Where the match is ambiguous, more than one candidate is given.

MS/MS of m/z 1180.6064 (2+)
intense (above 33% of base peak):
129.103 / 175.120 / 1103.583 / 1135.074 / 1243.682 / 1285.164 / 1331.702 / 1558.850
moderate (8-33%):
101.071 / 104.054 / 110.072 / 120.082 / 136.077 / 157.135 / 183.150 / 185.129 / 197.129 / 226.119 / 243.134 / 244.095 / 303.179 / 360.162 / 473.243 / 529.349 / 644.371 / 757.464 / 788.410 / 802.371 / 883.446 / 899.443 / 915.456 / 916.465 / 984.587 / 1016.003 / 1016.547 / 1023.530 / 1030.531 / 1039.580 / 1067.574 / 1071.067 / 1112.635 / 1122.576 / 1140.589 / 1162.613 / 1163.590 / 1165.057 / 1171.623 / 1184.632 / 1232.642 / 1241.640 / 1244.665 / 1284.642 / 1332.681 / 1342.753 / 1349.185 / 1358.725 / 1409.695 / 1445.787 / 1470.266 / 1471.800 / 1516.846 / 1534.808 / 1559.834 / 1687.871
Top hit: NSQPVFESEVMQQVLDLLQR - 99%
Modifications: none | Formula: C102H166N28O34S | Monoisotopic mass: 2359.1842 Da | Bonds covered: 12 of 19 | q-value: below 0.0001 | Protein match: HTH-type transcriptional regulatory protein TyrR (DVU_2827, Q727M8) | Taxon: Nitratidesulfovibrio vulgaris | Neutral mass: 2359.198 Da
Fragment assignments:
mz,ion
175.120,y1
303.179,y2
529.349,y4
644.371,y5
757.464,y6
984.587,y8
1112.635,y9
1243.682,y10
1342.753,y11
1471.800,y12
1558.850,y13
1687.871,y14
802.371,b7
1071.067,y18-H2O^2
360.162,internal EVM
473.243,internal PVFE
101.071,Imm-Q
104.054,Imm-M
120.082,Imm-F

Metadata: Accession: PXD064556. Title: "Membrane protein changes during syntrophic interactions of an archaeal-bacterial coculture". Organisms in this study: Nitratidesulfovibrio vulgaris str. Hildenborough and Methanococcus maripaludis S2. The sample: material: whole cells; medium: CCMA medium, anaerobic, 37 °C; time: stationary phase. The digest was prepared with trypsin. The measurements used Orbitrap Exploris 480 as the mass spectrometer and HCD for fragmentation.